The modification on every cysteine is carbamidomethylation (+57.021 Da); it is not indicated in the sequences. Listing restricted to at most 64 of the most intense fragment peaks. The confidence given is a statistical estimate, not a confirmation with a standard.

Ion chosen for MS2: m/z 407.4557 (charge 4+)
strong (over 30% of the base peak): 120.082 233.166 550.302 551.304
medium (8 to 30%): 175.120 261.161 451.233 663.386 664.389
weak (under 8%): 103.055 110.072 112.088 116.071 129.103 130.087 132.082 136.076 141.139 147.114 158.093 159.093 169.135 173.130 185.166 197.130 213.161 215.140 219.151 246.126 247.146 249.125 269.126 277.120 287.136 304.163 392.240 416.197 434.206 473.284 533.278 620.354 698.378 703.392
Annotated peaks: 147.114 = y1, 129.103 = y1-H2O, 130.087 = y1-NH3, 215.140 = a2, 110.072 = H immonium, 120.082 = F immonium, 159.093 = W immonium
Best match: ELLSWDHDFHTVK - low
Neutral mass: 1625.794 Da

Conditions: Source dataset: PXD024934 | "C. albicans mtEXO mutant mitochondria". Source species: Candida albicans. Conditions of this sample: material: isolated mitochondria; extract: FASP trypsin digest. Protease for the digest: trypsin. Acquisition: HCD on LTQ Orbitrap Elite.